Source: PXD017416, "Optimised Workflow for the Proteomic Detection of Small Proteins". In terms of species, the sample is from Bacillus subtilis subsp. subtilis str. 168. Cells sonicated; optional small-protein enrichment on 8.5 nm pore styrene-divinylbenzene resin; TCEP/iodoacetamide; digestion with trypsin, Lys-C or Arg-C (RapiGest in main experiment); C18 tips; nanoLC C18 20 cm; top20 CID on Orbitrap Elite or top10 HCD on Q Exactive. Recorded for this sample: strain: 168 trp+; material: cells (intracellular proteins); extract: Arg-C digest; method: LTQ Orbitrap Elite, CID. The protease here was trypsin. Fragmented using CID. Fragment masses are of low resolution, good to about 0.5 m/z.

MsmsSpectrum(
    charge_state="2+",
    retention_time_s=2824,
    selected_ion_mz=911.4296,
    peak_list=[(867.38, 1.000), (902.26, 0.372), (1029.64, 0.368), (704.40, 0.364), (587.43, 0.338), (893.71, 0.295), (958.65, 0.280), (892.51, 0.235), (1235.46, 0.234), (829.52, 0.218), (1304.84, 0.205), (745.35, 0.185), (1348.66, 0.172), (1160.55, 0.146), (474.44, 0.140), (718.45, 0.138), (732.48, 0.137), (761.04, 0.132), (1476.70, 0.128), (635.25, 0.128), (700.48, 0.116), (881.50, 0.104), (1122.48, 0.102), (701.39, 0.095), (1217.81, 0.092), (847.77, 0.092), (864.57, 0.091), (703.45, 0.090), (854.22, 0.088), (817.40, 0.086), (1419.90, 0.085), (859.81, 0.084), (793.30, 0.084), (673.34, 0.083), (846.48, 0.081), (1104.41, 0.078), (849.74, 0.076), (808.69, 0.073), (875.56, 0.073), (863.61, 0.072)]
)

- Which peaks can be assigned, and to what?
  y4 (474.44), y5 (587.43), y6 (700.48), y7 (829.52), y8 (958.65), y9 (1029.64), y10 (1160.55), y14++ (761.04), y15++ (817.40), b8 (793.30), b9 (864.57), b11 (1122.48), b12 (1235.46), b13 (1348.66), b14 (1476.70), y15-H2O++ (808.69), b9-H2O (846.48), b11-H2O (1104.41), parent-H2O++ (902.26)

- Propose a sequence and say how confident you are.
  GMITDGSMAEEILQNGR (0.99)

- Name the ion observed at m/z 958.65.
  m/z 958.65, ion y8, the last 8 residues (EEILQNGR), charge 1+.

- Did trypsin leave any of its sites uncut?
  It has none.